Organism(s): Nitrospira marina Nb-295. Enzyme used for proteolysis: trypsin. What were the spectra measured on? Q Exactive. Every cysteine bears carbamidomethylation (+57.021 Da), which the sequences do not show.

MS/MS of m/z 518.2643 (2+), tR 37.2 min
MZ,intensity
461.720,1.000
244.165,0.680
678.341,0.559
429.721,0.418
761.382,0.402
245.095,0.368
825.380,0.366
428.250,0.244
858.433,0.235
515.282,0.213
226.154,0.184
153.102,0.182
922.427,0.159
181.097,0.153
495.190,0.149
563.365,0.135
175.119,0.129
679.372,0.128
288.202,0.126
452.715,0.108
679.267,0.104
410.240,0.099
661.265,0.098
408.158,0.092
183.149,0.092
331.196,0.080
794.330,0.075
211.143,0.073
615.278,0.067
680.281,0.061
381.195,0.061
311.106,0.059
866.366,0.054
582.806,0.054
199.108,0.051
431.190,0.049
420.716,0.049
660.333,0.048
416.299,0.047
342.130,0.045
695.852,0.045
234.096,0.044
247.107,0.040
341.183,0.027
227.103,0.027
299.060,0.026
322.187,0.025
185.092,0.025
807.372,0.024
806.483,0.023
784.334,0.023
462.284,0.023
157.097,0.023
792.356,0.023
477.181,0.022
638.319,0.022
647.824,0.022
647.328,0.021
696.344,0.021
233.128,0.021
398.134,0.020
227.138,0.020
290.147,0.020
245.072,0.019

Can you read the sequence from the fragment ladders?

Precursor: m/z 518.2643; charge: 2+; neutral mass: 1034.514 Da.

In the y series, reading runs from the C-terminus and begins at water plus a proton (19.018):
y2 244.165: +225.147 = tentatively K + P, order unknown
y3 331.196: +87.031 = S
y4 428.250: +97.054 = P
y5 515.282: +87.032 = S
y6 678.341: +163.059 = Y
y7 825.380: +147.039 = M(+15.99)
y8 922.427: +97.047 = P
Delta (MH+ - last y): 113.09 = L/I

The b ions, taken from the N-terminus, build up from a proton (1.007):
b2 211.143: +210.136 = tentatively L/I + P, order unknown
b ion 792.356: +581.213 = a gap of unknown composition
Last b ion to whole peptide (MH+, less water): 225.15 = tentatively K + P, order unknown

Result: LPM[Oxidation]YSPS[gap 225.147], incomplete where a mass is shown. L = Leu or Ile.

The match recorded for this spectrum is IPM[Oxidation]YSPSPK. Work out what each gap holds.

225.147: PK, 225.148 by calculation
Total: 1034.511 Da calculated, 1034.514 Da from the precursor.

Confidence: 99%
What each peak is:
- 244.165: y2+
- 331.196: y3+
- 428.250: y4+
- 515.282: y5+
- 678.341: y6+
- 825.380: y7+
- 922.427: y8+
- 461.720: y8++
- 211.143: b2+
- 792.356: b7+
- 226.154: y2-H2O+
- 227.138: y2-NH3+
- 410.240: y4-H2O+
- 660.333: y6-H2O+
- 761.382: y7-CH4SO+
- 807.372: y7-H2O+
- 858.433: y8-CH4SO+
- 429.721: y8-CH4SO++
- 452.715: y8-H2O++
- 183.149: a2+
- 157.097: int(SP-CO)
- 185.092: int(SP)
- 245.095: int(PM[Oxidation])
- 311.106: int(M[Oxidation]Y)
- 408.158: int(PM[Oxidation]Y)
- 495.190: int(PM[Oxidation]YS)